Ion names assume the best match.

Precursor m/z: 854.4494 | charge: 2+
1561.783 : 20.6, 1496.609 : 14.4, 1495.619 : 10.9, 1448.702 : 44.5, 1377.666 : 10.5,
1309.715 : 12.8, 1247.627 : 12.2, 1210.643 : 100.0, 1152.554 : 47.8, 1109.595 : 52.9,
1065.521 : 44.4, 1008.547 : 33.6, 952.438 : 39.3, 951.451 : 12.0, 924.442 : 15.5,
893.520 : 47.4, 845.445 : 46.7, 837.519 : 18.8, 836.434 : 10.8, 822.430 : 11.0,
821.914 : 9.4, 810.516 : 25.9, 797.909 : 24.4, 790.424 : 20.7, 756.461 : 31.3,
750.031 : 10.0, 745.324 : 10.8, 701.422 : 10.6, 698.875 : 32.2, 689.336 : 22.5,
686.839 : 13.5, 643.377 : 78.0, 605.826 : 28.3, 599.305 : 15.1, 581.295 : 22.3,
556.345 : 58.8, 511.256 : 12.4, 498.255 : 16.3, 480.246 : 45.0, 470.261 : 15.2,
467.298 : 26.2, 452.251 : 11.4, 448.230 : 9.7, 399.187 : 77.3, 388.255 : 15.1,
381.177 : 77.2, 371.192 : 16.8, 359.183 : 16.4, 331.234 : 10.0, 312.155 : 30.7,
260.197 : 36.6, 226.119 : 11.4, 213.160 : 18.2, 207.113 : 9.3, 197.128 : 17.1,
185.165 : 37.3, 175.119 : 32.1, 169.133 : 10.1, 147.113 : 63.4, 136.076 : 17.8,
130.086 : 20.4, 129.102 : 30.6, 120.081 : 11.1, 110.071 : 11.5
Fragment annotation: 147.113 is y1 +K, 260.197 is y2 +I, 331.234 is y3 +A, 388.255 is y4 +G, 556.345 is y6 +PA, 643.377 is y7 +S, 756.461 is y8 +I, 893.520 is y9 +H, 1008.547 is y10 +D, 1109.595 is y11 +T, 1210.643 is y12 +T, 605.826 is y12^2, 1309.715 is y13 +V, 698.875 is y14^2 +S, 197.128 is b2 +[+26.0157]-LG, 312.155 is b3 +D, 399.187 is b4 +S, 498.255 is b5 +V, 599.305 is b6 +T, 952.438 is b9 +TDH, 1065.521 is b10 +I, 1152.554 is b11 +S, 1377.666 is b14 +PAG, 689.336 is b14^2, 1448.702 is b15 +A, 1561.783 is b16 +I, 129.102 is y1-H2O, 130.086 is y1-NH3, 381.177 is b4-H2O, 480.246 is b5-H2O, 581.295 is b6-H2O, 169.133 is a2, 371.192 is a4, 470.261 is a5, 924.442 is a9, 845.445 is prec-H2O^2, 226.119 is PAG internal, 110.071 is Imm-H
Possible identities:
#1 [+26.0157]-LGDSVTTDHISPAGAIK (confidence 60%)

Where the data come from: Protein cleavage by trypsin. These are HCD spectra acquired on Orbitrap Exploris 480.